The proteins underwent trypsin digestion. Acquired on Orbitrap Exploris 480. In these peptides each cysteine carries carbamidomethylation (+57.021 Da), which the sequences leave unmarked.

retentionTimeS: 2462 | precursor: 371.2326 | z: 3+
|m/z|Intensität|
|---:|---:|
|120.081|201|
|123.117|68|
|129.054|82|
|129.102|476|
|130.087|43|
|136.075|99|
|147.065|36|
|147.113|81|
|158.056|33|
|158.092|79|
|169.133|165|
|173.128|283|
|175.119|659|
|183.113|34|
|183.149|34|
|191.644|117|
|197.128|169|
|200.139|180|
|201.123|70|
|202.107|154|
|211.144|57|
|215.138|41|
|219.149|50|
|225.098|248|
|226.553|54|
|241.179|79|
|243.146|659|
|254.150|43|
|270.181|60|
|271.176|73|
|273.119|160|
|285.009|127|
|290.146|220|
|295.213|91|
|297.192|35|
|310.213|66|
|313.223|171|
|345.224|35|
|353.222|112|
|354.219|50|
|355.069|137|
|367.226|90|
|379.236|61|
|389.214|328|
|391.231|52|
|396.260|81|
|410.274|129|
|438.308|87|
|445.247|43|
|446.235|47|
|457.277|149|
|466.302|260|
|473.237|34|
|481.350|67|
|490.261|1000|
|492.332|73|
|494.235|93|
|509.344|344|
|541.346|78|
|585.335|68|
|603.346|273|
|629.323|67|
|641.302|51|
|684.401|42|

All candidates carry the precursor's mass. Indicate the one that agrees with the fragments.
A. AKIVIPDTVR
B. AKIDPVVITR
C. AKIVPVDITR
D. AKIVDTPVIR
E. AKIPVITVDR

The answer is AKIPVITVDR, option E.

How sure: 99%
Ions assigned:
y1-NH3	158.092
internal-TV-CO	173.128
y1	175.119
b2-NH3	183.113
internal-IP-CO	183.149
b4-NH3++	197.128
b2	200.139
internal-TV	201.123
internal-IP	211.144
internal-IT	215.138
y2-NH3	273.119
y2	290.146
b3-H2O	295.213
internal-IPV	310.213
b3	313.223
y3	389.214
y7-H2O++	391.231
b4	410.274
internal-KIPV	438.308
y4-NH3	473.237
a5	481.350
y4	490.261
b5	509.344
y5-H2O	585.335
y5	603.346
y6-H2O	684.401